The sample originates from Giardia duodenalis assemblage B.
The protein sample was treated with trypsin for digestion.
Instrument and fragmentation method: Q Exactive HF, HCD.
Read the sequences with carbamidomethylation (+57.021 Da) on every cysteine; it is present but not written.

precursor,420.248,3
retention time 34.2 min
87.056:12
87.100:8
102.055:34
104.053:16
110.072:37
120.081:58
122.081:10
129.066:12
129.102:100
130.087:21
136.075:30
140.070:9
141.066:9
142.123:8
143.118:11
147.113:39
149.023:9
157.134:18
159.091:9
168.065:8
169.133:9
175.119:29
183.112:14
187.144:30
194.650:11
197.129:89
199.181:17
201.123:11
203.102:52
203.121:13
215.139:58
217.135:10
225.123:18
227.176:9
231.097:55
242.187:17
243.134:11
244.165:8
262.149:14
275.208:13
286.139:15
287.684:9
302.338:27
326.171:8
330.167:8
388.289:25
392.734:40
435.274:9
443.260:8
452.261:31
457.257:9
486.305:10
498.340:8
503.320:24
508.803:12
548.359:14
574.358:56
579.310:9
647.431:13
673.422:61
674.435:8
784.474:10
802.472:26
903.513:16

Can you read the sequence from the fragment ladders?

The precursor, m/z 420.248 with charge state 3+, has neutral mass 1257.722 Da.

y ions in order from the C-terminus, measured from water plus a proton (19.018):
y1 147.113: +128.095 = K
y2 275.208: +128.095 = K
y3 388.289: +113.081 = L/I
y4 503.320: +115.031 = D
y5 574.358: +71.038 = A
y6 673.422: +99.064 = V
y7 802.472: +129.050 = E
y8 903.513: +101.041 = T
Last y ion to MH+: 355.22 = a gap, not read here

Result: [gap 355.22]TEVADLKK, incomplete where a mass is shown. L stands for leucine or isoleucine, which have the same mass.

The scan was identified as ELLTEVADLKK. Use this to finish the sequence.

- ELL: calculated 355.211, observed 355.22
Peptide mass: 1257.718 Da (calculated).

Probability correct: 99%
Fragment assignments: 102.055: a1, 129.102: y1-H2O, 130.087: y1-NH3, 147.113: y1, 194.650: y3²⁺, 215.139: a2, 225.123: b2-H2O, 243.134: b2, 275.208: y2, 286.139: VAD internal, 287.684: y5²⁺, 330.167: TEV internal, 388.289: y3, 392.734: y7-H2O²⁺, 443.260: y8-H2O²⁺, 452.261: y8²⁺, 503.320: y4, 508.803: y9²⁺, 574.358: y5, 673.422: y6, 802.472: y7, 903.513: y8